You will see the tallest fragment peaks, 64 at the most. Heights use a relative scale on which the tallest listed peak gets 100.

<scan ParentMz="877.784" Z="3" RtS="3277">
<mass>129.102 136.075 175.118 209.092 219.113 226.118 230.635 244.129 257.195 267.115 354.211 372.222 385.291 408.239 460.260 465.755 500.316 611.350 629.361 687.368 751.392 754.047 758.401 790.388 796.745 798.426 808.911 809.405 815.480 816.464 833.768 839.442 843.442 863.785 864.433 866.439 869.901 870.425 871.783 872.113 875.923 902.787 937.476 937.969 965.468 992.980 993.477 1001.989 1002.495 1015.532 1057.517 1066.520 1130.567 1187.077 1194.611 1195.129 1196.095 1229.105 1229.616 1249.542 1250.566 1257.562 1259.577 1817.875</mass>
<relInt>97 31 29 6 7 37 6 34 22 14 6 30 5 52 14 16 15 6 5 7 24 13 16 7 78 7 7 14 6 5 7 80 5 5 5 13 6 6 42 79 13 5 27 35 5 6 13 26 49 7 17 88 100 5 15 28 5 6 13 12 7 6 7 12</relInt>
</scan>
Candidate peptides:
  DKKKEEKEDEISLEDLIERER [near certain, 99%]
Modifications: none
Molecular formula: C110H187N31O43
Cleavages seen: 13 of 20
From protein: Zinc finger CCCH domain-containing protein 15 (ZC3H15, Q8WU90)
Residues: 220-240
Organism: Homo sapiens
Stretches of unproven order: K7-E8, E10-E14, I17-E18, R19-E20
Peak labels: 175.118 -> y1; 226.118 -> b2-H2O; 230.635 -> y3^2; 244.129 -> b2; 257.195 -> internal KK; 354.211 -> b3-H2O; 372.222 -> b3; 385.291 -> internal KKK; 408.239 -> y6^2; 460.260 -> y3; 465.755 -> y7^2; 500.316 -> b4; 611.350 -> b5-H2O; 629.361 -> b5; 751.392 -> y12^2; 754.047 -> y18^3; 758.401 -> b6; 796.745 -> y19^3; 808.911 -> y13^2; 815.480 -> y6; 839.442 -> y20^3; 864.433 -> y14-H2O^2; 871.783 -> precursor-H2O^3; 872.113 -> precursor-NH3^3; 937.476 -> y15^2; 965.468 -> b16^2; 992.980 -> y16-H2O^2; 993.477 -> y16-NH3^2; 1001.989 -> y16^2; 1002.495 -> y16^2 13C; 1015.532 -> b8; 1057.517 -> y17-H2O^2; 1066.520 -> y17^2; 1130.567 -> b9; 1194.611 -> y19^2; 1229.105 -> b20^2; 1229.616 -> b20^2 13C

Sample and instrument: The sample material stems from Homo sapiens. Conditions of this sample: extract: whole proteome; method: triplex SILAC (light/medium/heavy), basic reversed-phase fractionation, Q Exactive; silac mix: light lenalidomide 1 uM, medium lenalidomide 10 uM, heavy DMSO; fraction: 14. The digesting enzyme was trypsin. Fragmentation: HCD.